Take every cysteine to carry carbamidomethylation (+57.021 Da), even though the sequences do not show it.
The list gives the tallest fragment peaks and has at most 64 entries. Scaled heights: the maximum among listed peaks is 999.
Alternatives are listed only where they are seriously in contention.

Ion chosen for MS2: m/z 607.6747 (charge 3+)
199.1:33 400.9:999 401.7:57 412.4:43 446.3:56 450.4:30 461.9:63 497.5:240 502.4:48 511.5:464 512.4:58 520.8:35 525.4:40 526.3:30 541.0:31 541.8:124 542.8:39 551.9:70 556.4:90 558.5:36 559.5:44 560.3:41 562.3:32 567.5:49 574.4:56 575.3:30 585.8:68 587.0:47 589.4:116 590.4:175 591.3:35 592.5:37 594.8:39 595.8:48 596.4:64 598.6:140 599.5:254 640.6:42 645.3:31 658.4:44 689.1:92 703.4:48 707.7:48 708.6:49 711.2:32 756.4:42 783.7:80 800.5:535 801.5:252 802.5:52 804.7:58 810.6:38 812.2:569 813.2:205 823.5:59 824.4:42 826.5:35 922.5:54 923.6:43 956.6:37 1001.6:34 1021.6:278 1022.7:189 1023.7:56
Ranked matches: {"VVGPGDKVLGVPEQGTLR": "99%"}
PTMs: none
Formula: C80H137N23O25
Error: -7.3 ppm
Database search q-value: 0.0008
From protein: Ribosomal RNA-processing protein 40 (CHLRE_07g319900v5, A8I6W9)
Organism: Chlamydomonas reinhardtii
Fragment assignments:
- 199.1: b2
- 400.9: y7++
- 446.3: y4
- 461.9: b10++
- 511.5: b11++
- 525.4: b6
- 541.8: y16+++
- 556.4: y5-H2O
- 574.4: y5
- 703.4: y6
- 800.5: y7
- 801.5: y7 13C
- 812.2: y16++
- 922.5: b10
- 956.6: y9
- 1021.6: b11
- 1022.7: b11 13C

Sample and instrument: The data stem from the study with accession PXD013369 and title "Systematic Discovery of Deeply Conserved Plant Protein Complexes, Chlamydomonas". Material from Chlamydomonas reinhardtii was analysed. Sample details: run type: fraction series; strain: UTEX 2337 (cell wall-less); material: whole cells; extract: nuclear extract (CelLytic PN kit); method: size exclusion fractionation (BioSep-SEC-s4000), Orbitrap Fusion; fraction: 34. The proteins were cleaved with trypsin. The fragment scans are low resolution (about ±0.5 m/z).